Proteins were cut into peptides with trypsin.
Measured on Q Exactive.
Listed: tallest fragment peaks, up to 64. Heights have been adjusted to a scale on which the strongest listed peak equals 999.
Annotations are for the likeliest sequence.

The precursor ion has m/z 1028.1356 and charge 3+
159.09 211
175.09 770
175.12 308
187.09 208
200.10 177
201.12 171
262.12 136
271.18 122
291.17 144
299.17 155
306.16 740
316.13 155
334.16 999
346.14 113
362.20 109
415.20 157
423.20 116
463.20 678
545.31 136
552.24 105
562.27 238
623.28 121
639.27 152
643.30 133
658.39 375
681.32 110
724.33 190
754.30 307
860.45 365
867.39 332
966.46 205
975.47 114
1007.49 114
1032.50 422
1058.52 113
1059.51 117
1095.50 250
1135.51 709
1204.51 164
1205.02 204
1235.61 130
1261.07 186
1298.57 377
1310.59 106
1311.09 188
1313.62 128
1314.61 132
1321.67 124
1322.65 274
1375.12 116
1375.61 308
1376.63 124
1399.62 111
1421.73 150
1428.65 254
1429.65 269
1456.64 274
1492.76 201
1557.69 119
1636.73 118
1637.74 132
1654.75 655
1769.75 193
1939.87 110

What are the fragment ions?
175.12 (y1) | 545.31 (y4) | 658.39 (y5) | 860.45 (y7) | 975.47 (y8) | 1032.50 (y9) | 1135.51 (y10) | 1298.57 (y11) | 1399.62 (y12) | 1456.64 (y13) | 1557.69 (y14) | 1654.75 (y15) | 1769.75 (y16) | 1939.87 (y18) | 1204.51 (y22(2+)) | 1261.07 (y23(2+)) | 1310.59 (y24(2+)) | 1375.12 (y25(2+)) | 334.16 (b2) | 463.20 (b3) | 562.27 (b4) | 1313.62 (b11) | 1428.65 (b12) | 1636.73 (y15-H2O) | 1637.74 (y15-NH3) | 306.16 (a2) | 201.12 (internal IS) | 316.13 (internal WE) | 415.20 (internal WEV) | 423.20 (internal HGID) | 159.09 (W immonium) | 1311.09 (y24(2+) 13C) | 1375.61 (y25(2+) 13C) | 1429.65 (b12 13C)

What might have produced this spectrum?
FWEVISDEHGIDPTGTYCGDSDLQLER
Match confidence: 99%
Alternatives: -

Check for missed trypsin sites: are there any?
Zero missed sites.

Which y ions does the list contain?
y1, y4, y5, y7, y8, y9, y10, y11, y12, y13, y14, y15, y16, y18, y22, y23, y24 and y25.

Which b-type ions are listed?
b2, b3, b4, b11 and b12.